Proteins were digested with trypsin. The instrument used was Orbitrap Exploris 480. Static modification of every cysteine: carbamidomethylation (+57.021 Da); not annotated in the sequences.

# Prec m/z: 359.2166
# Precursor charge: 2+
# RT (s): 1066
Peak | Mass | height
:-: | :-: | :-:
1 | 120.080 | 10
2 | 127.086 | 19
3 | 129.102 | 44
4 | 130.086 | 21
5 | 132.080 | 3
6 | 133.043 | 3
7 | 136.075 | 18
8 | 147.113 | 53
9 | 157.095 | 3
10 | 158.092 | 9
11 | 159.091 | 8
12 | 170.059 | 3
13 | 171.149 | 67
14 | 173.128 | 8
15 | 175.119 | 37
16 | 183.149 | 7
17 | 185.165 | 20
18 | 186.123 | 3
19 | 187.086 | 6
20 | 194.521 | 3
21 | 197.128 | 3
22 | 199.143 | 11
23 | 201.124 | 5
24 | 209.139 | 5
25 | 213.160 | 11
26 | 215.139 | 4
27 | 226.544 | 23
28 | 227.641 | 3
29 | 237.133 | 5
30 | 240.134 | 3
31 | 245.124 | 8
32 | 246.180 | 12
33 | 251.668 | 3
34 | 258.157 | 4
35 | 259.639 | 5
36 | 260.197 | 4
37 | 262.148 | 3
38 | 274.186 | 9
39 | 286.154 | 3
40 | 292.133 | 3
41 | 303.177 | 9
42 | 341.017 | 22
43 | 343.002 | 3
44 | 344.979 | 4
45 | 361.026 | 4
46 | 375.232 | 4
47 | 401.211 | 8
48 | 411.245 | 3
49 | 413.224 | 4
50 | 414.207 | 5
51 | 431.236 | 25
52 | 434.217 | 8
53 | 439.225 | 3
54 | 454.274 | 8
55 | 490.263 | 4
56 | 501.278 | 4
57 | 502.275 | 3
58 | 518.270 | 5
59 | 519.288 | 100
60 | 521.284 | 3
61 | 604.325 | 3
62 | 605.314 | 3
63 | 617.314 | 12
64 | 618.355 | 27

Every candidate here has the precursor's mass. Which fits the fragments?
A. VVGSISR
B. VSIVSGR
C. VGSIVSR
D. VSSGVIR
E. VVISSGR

A, i.e. VVGSISR. Matched b and y ions per candidate: 6 for A, 2 for B, 4 for C, 2 for D and 4 for E.

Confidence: probable, 95%
Peaks accounted for:
y1-17	158.09
a2	171.15
y1	175.12
b2	199.14
y2-17	245.12
y2	262.15
y3	375.23
y5-18	501.28
y5	519.29
y6	618.36